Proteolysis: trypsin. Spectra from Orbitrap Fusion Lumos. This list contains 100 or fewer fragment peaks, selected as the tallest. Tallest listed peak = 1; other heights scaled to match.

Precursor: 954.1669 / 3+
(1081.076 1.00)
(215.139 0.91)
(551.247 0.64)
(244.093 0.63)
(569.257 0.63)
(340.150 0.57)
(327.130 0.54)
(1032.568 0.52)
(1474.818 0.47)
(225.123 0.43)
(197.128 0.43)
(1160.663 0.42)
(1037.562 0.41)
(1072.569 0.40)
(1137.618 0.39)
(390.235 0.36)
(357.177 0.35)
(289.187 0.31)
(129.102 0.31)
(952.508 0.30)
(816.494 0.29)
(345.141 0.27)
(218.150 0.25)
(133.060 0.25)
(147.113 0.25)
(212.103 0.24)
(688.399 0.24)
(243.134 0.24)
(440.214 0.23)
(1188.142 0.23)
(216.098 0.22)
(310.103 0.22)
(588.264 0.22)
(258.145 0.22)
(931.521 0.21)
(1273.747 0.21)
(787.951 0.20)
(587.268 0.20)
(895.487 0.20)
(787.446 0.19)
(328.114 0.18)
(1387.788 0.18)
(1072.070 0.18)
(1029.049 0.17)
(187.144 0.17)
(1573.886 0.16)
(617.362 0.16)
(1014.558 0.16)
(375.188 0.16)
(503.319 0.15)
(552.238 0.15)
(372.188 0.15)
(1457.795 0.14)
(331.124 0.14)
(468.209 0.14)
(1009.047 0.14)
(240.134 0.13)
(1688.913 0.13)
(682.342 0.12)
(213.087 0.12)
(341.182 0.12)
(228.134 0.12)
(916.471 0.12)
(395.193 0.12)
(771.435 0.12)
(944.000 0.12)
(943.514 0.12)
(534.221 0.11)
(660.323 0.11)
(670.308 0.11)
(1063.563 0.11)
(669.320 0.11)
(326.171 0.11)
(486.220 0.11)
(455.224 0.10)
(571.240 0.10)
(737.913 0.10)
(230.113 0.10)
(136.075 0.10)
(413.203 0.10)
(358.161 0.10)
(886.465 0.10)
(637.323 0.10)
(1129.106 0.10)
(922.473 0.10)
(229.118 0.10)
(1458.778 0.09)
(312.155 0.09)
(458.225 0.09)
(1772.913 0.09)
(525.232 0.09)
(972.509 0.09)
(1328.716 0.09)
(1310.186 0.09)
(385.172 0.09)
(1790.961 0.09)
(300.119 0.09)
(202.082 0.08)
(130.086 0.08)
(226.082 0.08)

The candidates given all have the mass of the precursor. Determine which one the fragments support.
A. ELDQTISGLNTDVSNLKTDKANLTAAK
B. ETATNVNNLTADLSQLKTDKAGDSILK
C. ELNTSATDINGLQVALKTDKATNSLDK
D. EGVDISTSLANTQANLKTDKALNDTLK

Answer A: ELDQTISGLNTDVSNLKTDKANLTAAK. Count of matched b and y ions: 29 for A, 4 for B, 5 for C and 2 for D.

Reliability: 99%
Peak assignments: 147.11 -> y1, 218.15 -> y2, 289.19 -> y3, 390.24 -> y4, 503.32 -> y5, 617.36 -> y6, 688.40 -> y7, 816.49 -> y8, 931.52 -> y9, 1032.57 -> y10, 1160.66 -> y11, 1273.75 -> y12, 1387.79 -> y13, 1474.82 -> y14, 737.91 -> y14++, 1573.89 -> y15, 787.45 -> y15++, 1688.91 -> y16, 895.49 -> y17++, 952.51 -> y18++, 1009.05 -> y19++, 1037.56 -> y20++, 1081.08 -> y21++, 1137.62 -> y22++, 1188.14 -> y23++, 243.13 -> b2, 358.16 -> b3, 486.22 -> b4, 587.27 -> b5, 129.10 -> y1-H2O, 130.09 -> y1-NH3, 1014.56 -> y10-H2O, 1457.80 -> y14-NH3, 944.00 -> y18-NH3++, 1029.05 -> y20-NH3++, 1072.07 -> y21-H2O++, 1072.57 -> y21-NH3++, 1129.11 -> y22-NH3++, 225.12 -> b2-H2O, 340.15 -> b3-H2O, 468.21 -> b4-H2O, 569.26 -> b5-H2O, 682.34 -> b6-H2O, 215.14 -> a2, 458.23 -> a4, 202.08 -> internal SN, 212.10 -> internal QT-H2O, 216.10 -> internal NT, 228.13 -> internal LN, 229.12 -> internal LD, 230.11 -> internal QT, 240.13 -> internal ISG-H2O, 244.09 -> internal DQ, 258.15 -> internal ISG, 327.13 -> internal DQT-H2O, 331.12 -> internal NTD, 345.14 -> internal DQT, 357.18 -> internal LDQ, 372.19 -> internal SGLN, 787.95 -> y15++ iso1